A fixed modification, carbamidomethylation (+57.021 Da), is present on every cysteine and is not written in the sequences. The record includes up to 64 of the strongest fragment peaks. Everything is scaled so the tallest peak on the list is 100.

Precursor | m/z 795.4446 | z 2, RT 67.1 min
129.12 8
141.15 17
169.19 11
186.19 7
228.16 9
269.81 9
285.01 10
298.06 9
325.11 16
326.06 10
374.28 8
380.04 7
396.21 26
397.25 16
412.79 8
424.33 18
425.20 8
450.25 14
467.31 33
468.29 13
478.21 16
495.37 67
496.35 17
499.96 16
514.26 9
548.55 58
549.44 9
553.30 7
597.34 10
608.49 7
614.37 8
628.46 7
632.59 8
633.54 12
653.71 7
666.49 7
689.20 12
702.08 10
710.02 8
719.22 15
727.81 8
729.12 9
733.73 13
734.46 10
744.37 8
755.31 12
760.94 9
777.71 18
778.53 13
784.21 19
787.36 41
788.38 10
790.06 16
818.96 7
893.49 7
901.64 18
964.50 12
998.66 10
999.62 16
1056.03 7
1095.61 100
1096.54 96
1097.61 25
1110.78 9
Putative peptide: APLNVPPPAGPSFGIR
Confidence: 90%
Monoisotopic mass: 1588.8726 Da | Explained intensity: 41% | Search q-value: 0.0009 | Order not fixed by the main ion series: A1-P2, L3-N4, P8-R16
Explained peaks: 141.15 a2; 169.19 b2; 396.21 b4; 467.31 a5; 478.21 b5-NH3; 495.37 b5; 496.35 b5 13C; 499.96 y10²⁺; 548.55 y11²⁺; 787.36 precursor-NH3²⁺; 901.64 y9; 998.66 y10; 1095.61 y11

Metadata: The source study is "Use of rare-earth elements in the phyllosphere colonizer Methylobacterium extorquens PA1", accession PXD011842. The sample was obtained from Methylorubrum extorquens PA1. Sample details: strain: PA1; material: bacterial cells; setting: in planta (Arabidopsis thaliana phyllosphere). The proteins were cleaved with trypsin. Spectra were recorded on Orbitrap Fusion using HCD fragmentation. Fragment tolerance: 0.5 m/z.